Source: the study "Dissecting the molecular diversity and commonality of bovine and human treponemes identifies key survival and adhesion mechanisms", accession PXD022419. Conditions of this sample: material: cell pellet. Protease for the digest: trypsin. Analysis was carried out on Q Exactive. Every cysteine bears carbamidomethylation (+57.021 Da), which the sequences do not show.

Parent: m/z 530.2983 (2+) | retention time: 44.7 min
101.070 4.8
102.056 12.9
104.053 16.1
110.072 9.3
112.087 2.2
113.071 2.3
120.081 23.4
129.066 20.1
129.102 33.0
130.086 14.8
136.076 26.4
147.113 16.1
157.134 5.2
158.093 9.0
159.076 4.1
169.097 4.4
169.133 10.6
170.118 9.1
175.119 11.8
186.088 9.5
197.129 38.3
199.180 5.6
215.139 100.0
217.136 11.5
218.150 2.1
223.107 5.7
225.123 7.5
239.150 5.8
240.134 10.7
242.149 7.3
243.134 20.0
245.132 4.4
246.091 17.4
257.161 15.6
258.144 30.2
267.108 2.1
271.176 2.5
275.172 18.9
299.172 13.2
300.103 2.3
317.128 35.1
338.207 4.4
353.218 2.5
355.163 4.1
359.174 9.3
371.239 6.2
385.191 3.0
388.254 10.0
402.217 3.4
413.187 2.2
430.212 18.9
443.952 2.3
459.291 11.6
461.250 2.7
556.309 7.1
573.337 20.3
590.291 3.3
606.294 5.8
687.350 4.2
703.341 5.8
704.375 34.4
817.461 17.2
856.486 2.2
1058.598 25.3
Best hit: EIIMNALQK
Probability: 99%
Alternative assignments: n/a
Modifications: none
Formula: C46H82N12O14S
Theoretical neutral mass: 1058.5794 Da
Precursor mass error: +2.5 ppm
Bond coverage: 7 of 8
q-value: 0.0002
Protein match: DUF342 domain-containing protein (FUT82_06145, A0A0B7GQR1)
Position in protein: 316-324
Order not fixed by the main ion series: E1-I2
Fragment ions:
101.070 4.8 imm. Q
102.056 12.9 a1
104.053 16.1 imm. M
110.072 9.3 ?
112.087 2.2 ?
113.071 2.3 ?
120.081 23.4 ?
129.066 20.1 ?
129.102 33.0 y1-H2O
130.086 14.8 y1-NH3
136.076 26.4 ?
147.113 16.1 y1
157.134 5.2 ?
158.093 9.0 int. NA-CO
159.076 4.1 ?
169.097 4.4 ?
169.133 10.6 ?
170.118 9.1 ?
175.119 11.8 ?
186.088 9.5 int. NA
197.129 38.3 ?
199.180 5.6 ?
215.139 100.0 a2
217.136 11.5 int. IM-CO
218.150 2.1 ?
223.107 5.7 ?
225.123 7.5 b2-H2O
239.150 5.8 ?
240.134 10.7 ?
242.149 7.3 int. LQ
243.134 20.0 b2
245.132 4.4 int. IM
246.091 17.4 int. MN
257.161 15.6 y2-H2O
258.144 30.2 y2-NH3
267.108 2.1 ?
271.176 2.5 ?
275.172 18.9 y2
299.172 13.2 int. NAL
300.103 2.3 ?
317.128 35.1 int. MNA
338.207 4.4 b3-H2O
353.218 2.5 ?
355.163 4.1 ?
359.174 9.3 int. IMN
371.239 6.2 ?
385.191 3.0 ?
388.254 10.0 y3
402.217 3.4 ?
413.187 2.2 ?
430.212 18.9 int. IMNA
443.952 2.3 ?
459.291 11.6 y4
461.250 2.7 ?
556.309 7.1 y5-NH3
573.337 20.3 y5
590.291 3.3 ?
606.294 5.8 ?
687.350 4.2 y6-NH3
703.341 5.8 ?
704.375 34.4 y6
817.461 17.2 y7
856.486 2.2 ?
1058.598 25.3 ?